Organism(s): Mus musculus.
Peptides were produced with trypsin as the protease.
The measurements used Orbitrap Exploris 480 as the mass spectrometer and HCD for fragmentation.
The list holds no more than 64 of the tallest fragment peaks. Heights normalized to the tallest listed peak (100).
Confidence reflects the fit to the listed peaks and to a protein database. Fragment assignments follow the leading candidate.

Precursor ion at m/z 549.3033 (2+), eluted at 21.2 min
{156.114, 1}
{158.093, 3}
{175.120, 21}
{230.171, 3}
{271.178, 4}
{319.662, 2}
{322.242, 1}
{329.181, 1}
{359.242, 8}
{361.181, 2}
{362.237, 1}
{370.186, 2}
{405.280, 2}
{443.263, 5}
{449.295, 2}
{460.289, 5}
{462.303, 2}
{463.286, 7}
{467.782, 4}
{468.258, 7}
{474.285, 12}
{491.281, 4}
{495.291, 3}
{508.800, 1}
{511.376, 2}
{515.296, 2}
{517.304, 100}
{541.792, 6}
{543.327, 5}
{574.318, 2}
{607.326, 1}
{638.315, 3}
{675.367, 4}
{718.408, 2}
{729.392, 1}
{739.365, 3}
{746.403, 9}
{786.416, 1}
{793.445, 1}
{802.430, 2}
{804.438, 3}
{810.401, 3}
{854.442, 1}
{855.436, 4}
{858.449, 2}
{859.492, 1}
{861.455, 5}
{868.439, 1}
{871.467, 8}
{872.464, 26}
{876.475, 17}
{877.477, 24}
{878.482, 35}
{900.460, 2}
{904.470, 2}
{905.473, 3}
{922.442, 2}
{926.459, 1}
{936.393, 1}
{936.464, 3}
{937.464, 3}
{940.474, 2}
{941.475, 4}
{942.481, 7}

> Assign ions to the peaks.
y1-NH3 (158.093); y1 (175.120); y2-NH3 (271.178); y3 (359.242); b1 (362.237); y4-NH3 (443.263); y4 (460.289); a2 (463.286); b2 (491.281); parent-CH4SO++ (517.304); y5-CH4SO (543.327); b3-CH4SO (574.318); y5 (607.326); b3 (638.315); b4-CH4SO (675.367); b4 (739.365); b5-CH4SO (746.403); b5 (810.401); b6-CH4SO (859.492); b6-H2O (905.473)

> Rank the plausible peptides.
{"[+304.2071]-GEM[+15.9949]TALR": "99%"}

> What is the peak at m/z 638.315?
m/z 638.315 is assigned as b3, that is, the first 3 residues (GEM), charge 1+.

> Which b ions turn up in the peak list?
b1, b2, b3, b4 and b5.

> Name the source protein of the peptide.
Cytoplasmic dynein 1 heavy chain 1 (Dync1h1, Q9JHU4), residues 2171 to 2177.